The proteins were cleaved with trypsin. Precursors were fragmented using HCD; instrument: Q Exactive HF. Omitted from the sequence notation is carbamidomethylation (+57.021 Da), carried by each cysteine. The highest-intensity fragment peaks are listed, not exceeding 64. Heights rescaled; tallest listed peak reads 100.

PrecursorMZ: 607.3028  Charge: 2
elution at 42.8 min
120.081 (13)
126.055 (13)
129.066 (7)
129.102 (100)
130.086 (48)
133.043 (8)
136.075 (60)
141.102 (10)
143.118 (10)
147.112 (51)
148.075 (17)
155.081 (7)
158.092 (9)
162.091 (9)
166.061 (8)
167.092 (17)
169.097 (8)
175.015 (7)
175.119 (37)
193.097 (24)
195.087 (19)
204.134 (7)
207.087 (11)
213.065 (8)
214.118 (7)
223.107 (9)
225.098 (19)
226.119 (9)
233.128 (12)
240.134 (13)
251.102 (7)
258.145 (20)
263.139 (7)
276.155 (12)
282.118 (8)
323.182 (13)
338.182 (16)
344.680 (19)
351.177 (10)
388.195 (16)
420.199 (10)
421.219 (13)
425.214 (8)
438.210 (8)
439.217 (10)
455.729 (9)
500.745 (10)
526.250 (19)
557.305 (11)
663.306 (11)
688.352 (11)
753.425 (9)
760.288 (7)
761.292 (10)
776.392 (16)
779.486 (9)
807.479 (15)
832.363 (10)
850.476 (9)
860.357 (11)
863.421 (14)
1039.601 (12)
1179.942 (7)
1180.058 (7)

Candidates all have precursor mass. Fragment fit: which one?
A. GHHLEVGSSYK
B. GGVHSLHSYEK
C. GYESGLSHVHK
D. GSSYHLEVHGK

B fits best.

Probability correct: 99%
Annotated peaks: 129.102 y1-H2O, 136.075 immonium Y, 147.112 y1, 130.086 y1-NH3, 258.145 y2-H2O, 344.680 b7^2+, 526.250 y4, 776.392 y6, 338.182 int. HSL, 388.195 b8^2+, 863.421 y7, 323.182 a4, 276.155 y2, 688.352 b7, 663.306 y5, 500.745 y8^2+, 420.199 b5-H2O, 351.177 b4, 439.217 y3, 438.210 b5, 425.214 int. SLHS, 214.118 b3